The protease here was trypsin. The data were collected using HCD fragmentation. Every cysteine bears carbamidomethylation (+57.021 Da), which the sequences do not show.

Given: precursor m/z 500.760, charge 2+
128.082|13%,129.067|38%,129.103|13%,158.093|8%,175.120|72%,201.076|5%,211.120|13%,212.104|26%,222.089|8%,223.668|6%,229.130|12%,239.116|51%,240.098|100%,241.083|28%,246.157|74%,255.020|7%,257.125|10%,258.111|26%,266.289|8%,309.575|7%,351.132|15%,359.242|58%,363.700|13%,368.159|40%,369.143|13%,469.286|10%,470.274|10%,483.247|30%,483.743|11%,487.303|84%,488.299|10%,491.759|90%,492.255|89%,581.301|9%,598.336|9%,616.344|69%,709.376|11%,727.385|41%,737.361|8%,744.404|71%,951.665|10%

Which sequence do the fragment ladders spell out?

With m/z 500.760 and charge 2+, the precursor has a neutral mass of 999.505 Da.

y ions: C-terminus first, starting mass water plus a proton (19.018):
y1 175.120: +156.102 = R
y2 246.157: +71.037 = A
y3 359.242: +113.085 = L/I
y4 487.303: +128.061 = Q
y5 616.344: +129.041 = E
y6 744.404: +128.060 = Q
Last y ion to whole peptide (MH+): 256.11 = tentatively Q + Q

Reading, N- to C-terminus: <256.11>QEQLAR (unresolved stretches are given as masses). Mass does not tell L from I, so L stands for either.

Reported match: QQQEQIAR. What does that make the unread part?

QQ weighs 256.117, for the gap of 256.11.
The peptide's calculated mass is 999.510 Da.

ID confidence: 0.90
Peak assignments: y1-17 = 158.093 | y1 = 175.120 | a2 = 229.130 | b2-18 = 239.116 | b2-17 = 240.098 | y2 = 246.157 | b2 = 257.125 | int QE = 258.111 | y3 = 359.242 | y6-18^2+ = 363.700 | b3-17 = 368.159 | y4-17 = 470.274 | y4 = 487.303 | parent-18^2+ = 491.759 | parent-17^2+ = 492.255 | y5-18 = 598.336 | y5 = 616.344 | y6-17 = 727.385 | b6-18 = 737.361 | y6 = 744.404